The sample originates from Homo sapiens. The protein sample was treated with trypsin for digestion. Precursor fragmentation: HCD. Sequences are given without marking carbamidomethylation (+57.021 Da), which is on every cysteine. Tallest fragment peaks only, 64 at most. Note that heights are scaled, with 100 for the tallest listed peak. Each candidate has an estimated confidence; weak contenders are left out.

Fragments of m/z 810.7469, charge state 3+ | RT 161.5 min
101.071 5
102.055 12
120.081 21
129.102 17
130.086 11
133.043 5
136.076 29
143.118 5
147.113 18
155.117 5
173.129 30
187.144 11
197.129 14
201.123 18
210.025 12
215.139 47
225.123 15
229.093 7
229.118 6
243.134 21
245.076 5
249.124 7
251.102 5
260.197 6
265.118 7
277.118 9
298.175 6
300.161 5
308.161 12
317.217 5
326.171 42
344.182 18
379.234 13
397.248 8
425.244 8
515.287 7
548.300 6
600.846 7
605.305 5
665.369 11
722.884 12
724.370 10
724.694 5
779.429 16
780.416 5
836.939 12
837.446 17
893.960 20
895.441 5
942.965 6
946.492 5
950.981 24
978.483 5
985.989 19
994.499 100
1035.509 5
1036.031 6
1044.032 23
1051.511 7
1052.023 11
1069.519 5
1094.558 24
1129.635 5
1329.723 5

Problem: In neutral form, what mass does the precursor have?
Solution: From (m/z − 1.00728) × 3 we get 2429.219 Da.

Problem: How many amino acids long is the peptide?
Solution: 22 residues.

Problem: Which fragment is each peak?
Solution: 147.113 (y1 +K); 260.197 (y2 +L); 317.217 (y3 +G); 605.305 (y5 +CQ); 600.846 (y11++); 1329.723 (y12 +E); 665.369 (y12++); 722.884 (y13++ +N(deam)); 779.429 (y14++ +I); 836.939 (y15++ +D); 893.960 (y16++ +N); 950.981 (y17++ +N); 994.499 (y18++ +S); 1044.032 (y19++ +V); 1094.558 (y20++ +T); 243.134 (b2 +EL); 344.182 (b3 +T); 129.102 (y1-H2O); 130.086 (y1-NH3); 985.989 (y18-NH3++); 1035.509 (y19-NH3++); 225.123 (b2-H2O); 326.171 (b3-H2O); 425.244 (b4-H2O); 102.055 (a1); 215.139 (a2); 173.129 (internal TV-CO); 201.123 (internal TV); 229.093 (internal NN); 229.118 (internal DI); 245.076 (internal N(deam)E); 101.071 (immonium Q); 133.043 (immonium C(cam)); 837.446 (y15++ isotope)

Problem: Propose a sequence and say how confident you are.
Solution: ELTVSNNDIN(deam)EAGVRVLCQGLK (firm)